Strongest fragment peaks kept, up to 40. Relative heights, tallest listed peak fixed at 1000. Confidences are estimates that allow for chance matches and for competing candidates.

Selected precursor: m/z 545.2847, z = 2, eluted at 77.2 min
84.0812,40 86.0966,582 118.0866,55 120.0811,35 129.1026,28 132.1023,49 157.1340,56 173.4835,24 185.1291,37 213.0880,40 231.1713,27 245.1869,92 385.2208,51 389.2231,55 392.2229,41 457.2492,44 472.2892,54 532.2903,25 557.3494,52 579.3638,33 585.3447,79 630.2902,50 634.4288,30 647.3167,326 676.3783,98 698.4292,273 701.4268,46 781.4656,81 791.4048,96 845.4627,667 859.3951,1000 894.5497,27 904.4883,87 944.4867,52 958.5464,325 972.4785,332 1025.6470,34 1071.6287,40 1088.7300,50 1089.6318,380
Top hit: RLDFDPDIV, probability 99%
Modifications: none
Precursor mass error: +4.2 ppm
Explained intensity: 47%
Cleavages seen: 5 of 8
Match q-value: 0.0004
Residues whose order the peaks leave open: R1-D3, P6-D7
Ion assignments:
84.0812,40[none] 86.0966,582[Imm-L/I] 118.0866,55[y1] 120.0811,35[Imm-F] 129.1026,28[none] 132.1023,49[none] 157.1340,56[none] 173.4835,24[none] 185.1291,37[none] 213.0880,40[DP internal] 231.1713,27[y2] 245.1869,92[none] 385.2208,51[b3] 389.2231,55[none] 392.2229,41[none] 457.2492,44[none] 472.2892,54[none] 532.2903,25[b4] 557.3494,52[none] 579.3638,33[none] 585.3447,79[none] 630.2902,50[b5-NH3] 634.4288,30[none] 647.3167,326[b5] 676.3783,98[none] 698.4292,273[none] 701.4268,46[none] 781.4656,81[none] 791.4048,96[none] 845.4627,667[none] 859.3951,1000[b7] 894.5497,27[none] 904.4883,87[none] 944.4867,52[a8] 958.5464,325[none] 972.4785,332[b8] 1025.6470,34[none] 1071.6287,40[none] 1088.7300,50[none] 1089.6318,380[none]

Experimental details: The sample derives from Homo sapiens. Sample details: run type: fraction series; strain: SK-N-MC expressing HLA-A*02:01; material: cells; health: Ewing sarcoma; treatment: untreated; extract: HLA class I peptides (bb7.2 immunoprecipitation); fraction: 6. These are peptides measured without any protease digest. The mass spectrometer used for acquisition was Orbitrap Fusion.